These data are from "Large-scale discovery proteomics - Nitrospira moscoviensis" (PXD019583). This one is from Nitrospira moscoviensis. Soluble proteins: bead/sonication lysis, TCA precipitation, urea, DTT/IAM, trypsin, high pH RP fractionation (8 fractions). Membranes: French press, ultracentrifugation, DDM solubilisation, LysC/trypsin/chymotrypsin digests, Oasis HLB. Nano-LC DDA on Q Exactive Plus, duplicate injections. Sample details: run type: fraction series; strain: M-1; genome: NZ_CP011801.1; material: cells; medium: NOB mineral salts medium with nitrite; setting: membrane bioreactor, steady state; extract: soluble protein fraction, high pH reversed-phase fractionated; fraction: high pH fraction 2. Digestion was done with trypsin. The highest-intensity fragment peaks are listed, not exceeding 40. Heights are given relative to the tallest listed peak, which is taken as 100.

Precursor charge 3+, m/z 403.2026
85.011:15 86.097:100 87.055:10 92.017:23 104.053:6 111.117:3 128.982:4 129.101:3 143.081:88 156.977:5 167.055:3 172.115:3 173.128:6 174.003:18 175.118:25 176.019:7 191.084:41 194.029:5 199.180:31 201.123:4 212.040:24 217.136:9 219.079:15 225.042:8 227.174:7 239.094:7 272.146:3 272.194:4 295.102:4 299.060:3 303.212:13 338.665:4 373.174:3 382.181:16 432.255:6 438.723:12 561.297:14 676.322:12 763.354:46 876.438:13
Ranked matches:
  SMILSDEEKR | 0.99
Modified residues: none; Formula: C49H86N14O19S; Monoisotopic mass: 1206.5914 Da; Mass error: -4.5 ppm; Intensity explained: 61%; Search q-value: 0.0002; Source protein: ATP-dependent zinc metalloprotease FtsH (ftsH, A0A0K2GB75); Organism: Nitrospira moscoviensis; Precursor neutral mass: 1206.586 Da; Order taken from the database: S1-M2
Ion assignments: imm. L/I (86.10); y(6) (763.35); a(2) (191.08); internal-IL-28 (199.18); y(1) (175.12); y(6)^2+ (382.18); b(2) (219.08); y(4) (561.30); y(7) (876.44); y(2) (303.21); y(5) (676.32); y(7)^2+ (438.72); internal-IL (227.17); y(3) (432.26); imm. M (104.05); internal-LS-28 (173.13); y(5)^2+ (338.67); internal-LS (201.12); y(4)-18^2+ (272.15); y(6)-18^2+ (373.17)